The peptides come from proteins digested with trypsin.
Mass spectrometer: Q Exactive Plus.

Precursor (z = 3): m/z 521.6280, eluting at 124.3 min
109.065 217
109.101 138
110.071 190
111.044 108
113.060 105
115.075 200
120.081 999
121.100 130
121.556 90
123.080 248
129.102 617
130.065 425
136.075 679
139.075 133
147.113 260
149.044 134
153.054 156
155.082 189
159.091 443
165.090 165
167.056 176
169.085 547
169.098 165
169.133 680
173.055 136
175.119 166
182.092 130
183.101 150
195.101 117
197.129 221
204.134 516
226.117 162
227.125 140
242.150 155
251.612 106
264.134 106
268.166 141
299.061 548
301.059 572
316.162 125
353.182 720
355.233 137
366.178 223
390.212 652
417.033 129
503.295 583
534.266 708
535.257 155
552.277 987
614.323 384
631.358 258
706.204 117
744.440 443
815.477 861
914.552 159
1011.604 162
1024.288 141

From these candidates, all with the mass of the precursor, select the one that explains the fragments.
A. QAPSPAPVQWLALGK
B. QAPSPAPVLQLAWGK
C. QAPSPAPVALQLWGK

The peptide is QAPSPAPVALQLWGK (C).

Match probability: 0.99
Fragment annotation: y1 +K at 147.11, y2 +G at 204.13, y3 +W at 390.21, y4 +L at 503.30, y5 +Q at 631.36, y6 +L at 744.44, y7 +A at 815.48, y8 +V at 914.55, y9 +P at 1011.60, b6 at 552.28, y1-H2O at 129.10, y5-NH3 at 614.32, b2-H2O at 182.09, b4-H2O at 366.18, b6-H2O at 534.27, b6-NH3 at 535.26, internal APV at 268.17, internal APSP at 353.18, internal LQL at 355.23, immonium W at 159.09